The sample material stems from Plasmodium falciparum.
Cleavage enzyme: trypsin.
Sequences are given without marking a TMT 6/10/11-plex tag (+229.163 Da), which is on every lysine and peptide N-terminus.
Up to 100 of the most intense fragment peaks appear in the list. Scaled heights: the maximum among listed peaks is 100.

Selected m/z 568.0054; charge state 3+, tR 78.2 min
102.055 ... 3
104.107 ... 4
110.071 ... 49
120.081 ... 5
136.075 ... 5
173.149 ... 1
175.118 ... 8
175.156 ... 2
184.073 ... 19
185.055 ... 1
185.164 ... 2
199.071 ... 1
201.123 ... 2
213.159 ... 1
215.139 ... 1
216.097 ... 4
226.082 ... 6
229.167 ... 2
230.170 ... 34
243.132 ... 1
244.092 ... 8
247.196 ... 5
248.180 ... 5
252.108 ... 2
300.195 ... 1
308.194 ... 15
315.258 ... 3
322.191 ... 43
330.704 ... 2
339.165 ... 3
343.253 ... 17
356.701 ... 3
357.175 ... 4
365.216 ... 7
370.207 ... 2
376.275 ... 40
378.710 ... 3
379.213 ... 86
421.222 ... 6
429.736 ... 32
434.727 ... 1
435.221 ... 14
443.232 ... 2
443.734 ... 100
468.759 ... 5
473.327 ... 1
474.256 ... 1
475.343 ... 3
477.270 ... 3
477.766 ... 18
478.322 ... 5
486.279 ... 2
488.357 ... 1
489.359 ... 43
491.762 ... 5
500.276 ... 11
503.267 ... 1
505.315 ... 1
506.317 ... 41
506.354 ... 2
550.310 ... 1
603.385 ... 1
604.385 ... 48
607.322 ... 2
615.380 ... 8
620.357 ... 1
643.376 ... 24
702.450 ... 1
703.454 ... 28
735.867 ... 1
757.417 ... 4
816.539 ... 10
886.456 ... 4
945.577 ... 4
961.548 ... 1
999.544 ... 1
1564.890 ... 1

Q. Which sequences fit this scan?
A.
1. LYHNELVDLK - 0.99

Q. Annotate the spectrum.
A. y1 +K at 376.28, y2 +L at 489.36, y3 +D at 604.39, y4 +V at 703.45, y5 +L at 816.54, y6 +E at 945.58, b1 +L at 343.25, b2 +Y at 506.32, b3 +H at 643.38, b3++ at 322.19, b4 +N at 757.42, b4++ at 379.21, b5 +E at 886.46, b5++ at 443.73, b6 +L at 999.54, b6++ at 500.28, b8++ +VD at 607.32, b4-H2O++ at 370.21, b5-H2O++ at 434.73, b5-NH3++ at 435.22, b6-NH3++ at 491.76, a1 at 315.26, a2 at 478.32, a3 at 615.38, int(LV-CO) at 185.16, int(LV) at 213.16, int(EL-CO) at 215.14, int(NE-CO) at 216.10, int(NE-H2O) at 226.08, int(EL) at 243.13, int(NE) at 244.09, int(HN) at 252.11, int(NEL-H2O) at 339.17, int(NEL) at 357.18, immonium E at 102.06, immonium H at 110.07, immonium Y at 136.08, intact tag at 230.17

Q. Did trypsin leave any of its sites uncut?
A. No missed cleavages.

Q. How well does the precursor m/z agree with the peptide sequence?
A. The calculated m/z comes out at 568.0028, for an error of +4.5 ppm.

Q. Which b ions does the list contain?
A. b1, b2, b3, b4, b5, b6 and b8.